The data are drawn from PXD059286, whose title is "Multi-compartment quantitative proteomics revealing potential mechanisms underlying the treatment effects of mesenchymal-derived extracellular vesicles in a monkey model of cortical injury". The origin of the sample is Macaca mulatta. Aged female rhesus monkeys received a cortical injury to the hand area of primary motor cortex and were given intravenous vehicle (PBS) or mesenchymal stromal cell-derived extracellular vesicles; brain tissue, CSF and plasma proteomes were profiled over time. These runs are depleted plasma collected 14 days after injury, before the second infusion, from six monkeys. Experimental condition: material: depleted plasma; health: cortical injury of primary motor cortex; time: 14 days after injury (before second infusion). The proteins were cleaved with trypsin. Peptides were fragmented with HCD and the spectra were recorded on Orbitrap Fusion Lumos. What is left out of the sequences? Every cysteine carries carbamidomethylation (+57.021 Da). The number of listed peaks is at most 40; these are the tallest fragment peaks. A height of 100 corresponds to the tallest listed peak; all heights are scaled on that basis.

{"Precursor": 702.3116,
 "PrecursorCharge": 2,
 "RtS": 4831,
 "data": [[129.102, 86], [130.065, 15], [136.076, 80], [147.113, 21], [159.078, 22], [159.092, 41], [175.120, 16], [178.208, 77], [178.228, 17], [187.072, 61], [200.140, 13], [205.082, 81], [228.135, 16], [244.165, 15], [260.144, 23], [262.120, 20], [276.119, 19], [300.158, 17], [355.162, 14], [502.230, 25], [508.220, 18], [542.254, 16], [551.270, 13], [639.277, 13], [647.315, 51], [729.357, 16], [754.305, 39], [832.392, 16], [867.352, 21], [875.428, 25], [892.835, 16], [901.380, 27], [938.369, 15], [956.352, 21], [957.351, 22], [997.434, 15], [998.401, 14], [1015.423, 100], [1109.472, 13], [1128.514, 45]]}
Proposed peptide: MKESYDFNLADA
Conf.: medium
Lower-ranked matches: MKSEYDFNLADA [very low]
Measured neutral mass: 1402.609 Da
Matched peaks, assuming the first: imm. Y (136.076), y2-18 (187.072), int(NL-28) (200.140), y2 (205.082), int(NL) (228.135), b2 (260.144), int(FN) (262.120), y3 (276.119), int(LAD) (300.158), b8^2 (508.220), b5 (639.277), b6 (754.305), b7 (901.380), y9-18 (997.434), b8-17 (998.401), b8 (1015.423), b9 (1128.514)